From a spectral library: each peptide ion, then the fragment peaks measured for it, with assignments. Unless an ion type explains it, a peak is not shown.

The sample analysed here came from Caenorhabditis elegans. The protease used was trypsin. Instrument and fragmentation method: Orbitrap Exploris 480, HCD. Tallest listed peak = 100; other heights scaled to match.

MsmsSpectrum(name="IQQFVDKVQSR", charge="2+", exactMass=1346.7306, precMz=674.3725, mass_to_charge=np.array([120.080, 175.118, 225.122, 242.149, 257.124, 262.148, 276.133, 370.204, 390.208, 489.276, 517.277, 544.793, 545.291, 553.801, 608.820, 609.316, 617.370, 617.826, 665.857, 732.395, 831.469, 958.533, 978.532, 1088.572, 1089.559, 1106.589, 1234.637]), rel_int=np.array([40.6, 10.1, 18.0, 78.8, 9.0, 7.2, 8.0, 37.3, 19.6, 22.8, 12.7, 25.3, 40.2, 42.6, 28.2, 84.0, 44.3, 43.5, 17.3, 58.4, 50.9, 7.0, 80.3, 8.6, 26.7, 100.0, 6.8]), ann=["F immonium", "y1", "b2-17", "b2", "internal-QQ", "y2", "internal-QF", "b3", "y3", "y4", "b4", "y9-18^2", "y9-17^2", "y9^2", "y10-18^2", "y10-17^2", "y5", "y10^2", "prec-17^2", "y6", "y7", "b8", "y8", "y9-18", "y9-17", "y9", "y10"])
Chance of being right: 99%

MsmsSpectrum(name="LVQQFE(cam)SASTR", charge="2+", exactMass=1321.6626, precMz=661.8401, mass_to_charge=np.array([120.080, 159.076, 175.118, 185.164, 189.087, 213.158, 228.132, 257.123, 341.215, 363.198, 427.705, 434.233, 469.273, 521.265, 546.753, 555.766, 707.329, 854.395, 964.440, 982.453, 1093.478, 1110.506]), rel_int=np.array([12.0, 22.5, 31.5, 86.7, 10.4, 33.8, 14.6, 20.2, 25.0, 17.7, 8.2, 17.7, 6.8, 67.8, 83.7, 6.6, 60.5, 100.0, 7.0, 85.7, 27.8, 80.7]), ann=["F immonium", "internal-SA", "y1", "a2", "internal-ST", "b2", "internal-VQ", "internal-QQ", "b3", "y3", "y7^2", "y4", "b4", "y5", "y9-18^2", "y9^2", "y6", "y7", "y8-18", "y8", "y9-17", "y9"])
Chance of being right: 90%